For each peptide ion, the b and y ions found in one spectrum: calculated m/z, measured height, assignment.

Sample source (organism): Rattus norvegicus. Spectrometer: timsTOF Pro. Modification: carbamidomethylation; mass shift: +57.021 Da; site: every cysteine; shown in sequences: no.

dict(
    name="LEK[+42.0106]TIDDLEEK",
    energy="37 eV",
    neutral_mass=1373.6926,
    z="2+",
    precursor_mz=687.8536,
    mz=np.array([243.1339, 276.1554, 405.1980, 413.2395, 514.2872, 518.2820, 627.3712, 633.3090, 742.3981, 748.3359, 857.4251, 861.4200, 962.4677, 1099.5518, 1132.5732, 1261.6158]),
    ab=np.array([37.04, 31.37, 29.25, 65.09, 42.46, 26.42, 11.79, 35.13, 12.03, 72.41, 26.17, 47.63, 100.00, 10.38, 31.84, 21.23]),
    assignment=["b2", "y2", "y3", "b3", "b4", "y4", "b5", "y5", "b6", "y6", "b7", "y7", "y8", "b9", "y9", "y10"]
)

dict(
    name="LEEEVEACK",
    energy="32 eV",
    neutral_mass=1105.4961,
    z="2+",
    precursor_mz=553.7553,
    mz=np.array([243.1339, 307.1435, 378.1806, 501.2191, 507.2232, 606.2916, 735.3342, 864.3768, 993.4194]),
    ab=np.array([28.20, 65.97, 35.64, 22.88, 62.26, 42.02, 25.54, 100.00, 24.46]),
    assignment=["b2", "y2", "y3", "b4", "y4", "y5", "y6", "y7", "y8"]
)

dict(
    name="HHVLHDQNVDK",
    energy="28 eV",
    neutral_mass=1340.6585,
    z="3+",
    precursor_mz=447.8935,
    mz=np.array([262.1397, 370.1854, 374.1935, 434.2146, 475.2511, 484.7434, 487.2776, 534.2776, 540.7703, 598.2838, 602.8071, 603.3097, 718.3366, 855.3955, 968.4796, 981.4650]),
    ab=np.array([72.31, 73.19, 79.44, 60.69, 46.44, 61.62, 43.75, 100.00, 40.19, 75.00, 51.81, 54.44, 38.40, 58.94, 42.85, 42.85]),
    assignment=["y2", "b6^2", "b3", "b7^2", "y4", "y8^2", "b4", "y9^2", "b9^2", "b10^2", "y10^2", "y5", "y6", "y7", "y8", "b8"]
)

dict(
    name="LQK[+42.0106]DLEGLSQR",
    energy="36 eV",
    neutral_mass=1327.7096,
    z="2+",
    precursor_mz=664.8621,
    mz=np.array([242.1499, 303.1775, 390.2096, 412.2554, 503.2936, 527.2824, 560.3151, 640.3665, 689.3577, 769.4091, 802.4418, 826.4305, 917.4687, 939.5146, 1087.5742, 1154.6052]),
    ab=np.array([51.17, 28.91, 45.97, 31.27, 61.13, 71.09, 71.58, 31.27, 100.00, 43.14, 54.05, 20.85, 58.30, 23.69, 66.85, 27.49]),
    assignment=["b2", "y2", "y3", "b3", "y4", "b4", "y5", "b5", "y6", "b6", "y7", "b7", "y8", "b8", "y9", "b10"]
)